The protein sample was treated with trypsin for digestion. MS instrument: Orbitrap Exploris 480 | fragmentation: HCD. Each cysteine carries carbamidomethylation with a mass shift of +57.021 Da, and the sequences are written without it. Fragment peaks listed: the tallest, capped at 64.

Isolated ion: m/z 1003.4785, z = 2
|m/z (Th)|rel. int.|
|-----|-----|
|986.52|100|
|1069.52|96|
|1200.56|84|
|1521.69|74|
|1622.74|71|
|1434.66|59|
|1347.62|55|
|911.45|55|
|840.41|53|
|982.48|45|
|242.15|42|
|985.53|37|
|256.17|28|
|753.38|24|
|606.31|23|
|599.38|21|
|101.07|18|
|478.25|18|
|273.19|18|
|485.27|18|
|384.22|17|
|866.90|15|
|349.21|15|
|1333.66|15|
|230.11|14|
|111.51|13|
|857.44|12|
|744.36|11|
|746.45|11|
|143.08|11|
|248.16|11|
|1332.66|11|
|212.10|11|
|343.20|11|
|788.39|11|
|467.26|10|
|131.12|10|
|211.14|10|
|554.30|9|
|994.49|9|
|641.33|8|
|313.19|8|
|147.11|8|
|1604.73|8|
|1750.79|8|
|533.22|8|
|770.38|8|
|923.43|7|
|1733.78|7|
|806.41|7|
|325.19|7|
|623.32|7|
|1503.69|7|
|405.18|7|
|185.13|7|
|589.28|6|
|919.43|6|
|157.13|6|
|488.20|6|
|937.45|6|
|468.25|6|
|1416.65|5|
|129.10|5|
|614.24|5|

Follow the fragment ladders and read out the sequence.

The precursor at m/z 1003.4785, charge 2+, has a neutral mass of 2004.942 Da.

Here is the y series, read from the C-terminus and starting from water plus a proton (19.018):
y1 147.11: +128.09 = K
y2 248.16: +101.05 = T
y3 349.21: +101.05 = T
y4 478.25: +129.04 = E
y5 606.31: +128.06 = Q
y6 753.38: +147.07 = F
y7 840.41: +87.03 = S
y8 911.45: +71.04 = A
y9 982.48: +71.03 = A
y10 1069.52: +87.04 = S
y11 1200.56: +131.04 = M
y12 1347.62: +147.06 = F
y13 1434.66: +87.04 = S
y14 1521.69: +87.03 = S
y15 1622.74: +101.05 = T
y16 1750.79: +128.05 = Q
Intact peptide (MH+) less the final y ion: 255.16 = maybe R + V; order not shown

b ions read from the N-terminal end; the starting point is a proton (1.007):
b2 143.08: +142.07 = perhaps A + A
b3 256.17: +113.09 = L/I
b4 384.22: +128.05 = Q
b5 485.27: +101.05 = T
b ion 806.41: +321.14 = a gap, not read here
b ion 937.45: +131.04 = M

Partial sequence: [142.07]LQTSSFMSAASFQETTK. Each L may be isoleucine.

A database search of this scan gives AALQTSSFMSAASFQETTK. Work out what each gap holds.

- AA: calculated 142.074, observed 142.07
Total: 2004.946 Da calculated, 2004.942 Da from the precursor.

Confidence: 99%
Labelled peaks: immonium Q 101.07, y1-H2O 129.10, b2 143.08, y1 147.11, int(AL-CO) 157.13, int(AL) 185.13, int(QT-H2O) 212.10, int(QT) 230.11, int(LQ) 242.15, y2 248.16, b3 256.17, int(ALQ) 313.19, int(LQT-H2O) 325.19, int(LQT) 343.20, y3 349.21, b4 384.22, int(FQE) 405.18, b5-H2O 467.26, y4 478.25, b5 485.27, b6-H2O 554.30, y5-NH3 589.28, y5 606.31, b7-H2O 641.33, y6 753.38, b8-H2O 788.39, b8 806.41, y7 840.41, y16-H2O 2+ 866.90, y8 911.45, b9-H2O 919.43, y17-H2O 2+ 923.43, b9 937.45, y9 982.48, y10 1069.52, y11 1200.56, y12 1347.62, y13-H2O 1416.65, y13 1434.66, y14 1521.69, y15-H2O 1604.73, y15 1622.74, y16-NH3 1733.78, y16 1750.79